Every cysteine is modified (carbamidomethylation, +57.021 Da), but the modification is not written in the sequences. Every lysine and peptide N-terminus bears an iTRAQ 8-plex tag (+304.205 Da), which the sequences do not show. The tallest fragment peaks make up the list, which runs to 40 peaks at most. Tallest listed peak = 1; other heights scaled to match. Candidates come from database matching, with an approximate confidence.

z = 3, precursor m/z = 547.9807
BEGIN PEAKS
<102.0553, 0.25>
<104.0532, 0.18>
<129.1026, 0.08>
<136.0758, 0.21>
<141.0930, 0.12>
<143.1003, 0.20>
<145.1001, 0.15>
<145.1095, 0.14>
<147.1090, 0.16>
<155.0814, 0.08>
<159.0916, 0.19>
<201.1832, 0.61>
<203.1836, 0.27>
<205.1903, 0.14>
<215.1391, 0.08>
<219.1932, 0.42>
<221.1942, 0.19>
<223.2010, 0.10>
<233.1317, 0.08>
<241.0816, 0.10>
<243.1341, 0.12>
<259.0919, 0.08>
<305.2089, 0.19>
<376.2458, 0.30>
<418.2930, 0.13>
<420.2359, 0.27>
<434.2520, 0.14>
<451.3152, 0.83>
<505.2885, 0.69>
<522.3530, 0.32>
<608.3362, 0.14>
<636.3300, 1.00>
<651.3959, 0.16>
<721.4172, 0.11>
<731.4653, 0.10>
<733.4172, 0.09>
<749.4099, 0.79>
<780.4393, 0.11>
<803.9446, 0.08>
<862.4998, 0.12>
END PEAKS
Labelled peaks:
- y1 +K, 451.32
- y2 +A, 522.35
- y3 +E, 651.40
- y4 +E, 780.44
- b1 +A, 376.25
- b2 +E, 505.29
- b3 +M, 636.33
- b4 +L, 749.41
- b5 +L, 862.50
- a3, 608.34
- a4, 721.42
- LE-CO internal, 215.14
- EE-H2O internal, 241.08
- LE internal, 243.13
- EE internal, 259.09
- imm. E, 102.06
- imm. M, 104.05
- tag ion, 305.21
Putative peptide: AEMLLEEAK
Conf.: confident
Modifications: only the fixed ones
Elemental formula: C58[13C]14H124N16[15N]2O22S
Calculated monoisotopic mass: 1640.9269 Da
Error: -4.0 ppm
Matched intensity: 59%
Protein match: Laminin subunit beta-1 (LAMB1, P07942)
Protein's organism: Homo sapiens
Neutral mass: 1640.920 Da

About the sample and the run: Sample from Homo sapiens. Recorded for this sample: material: uterosacral ligament connective tissue. enzyme=trypsin. The instrument in this experiment was Q Exactive.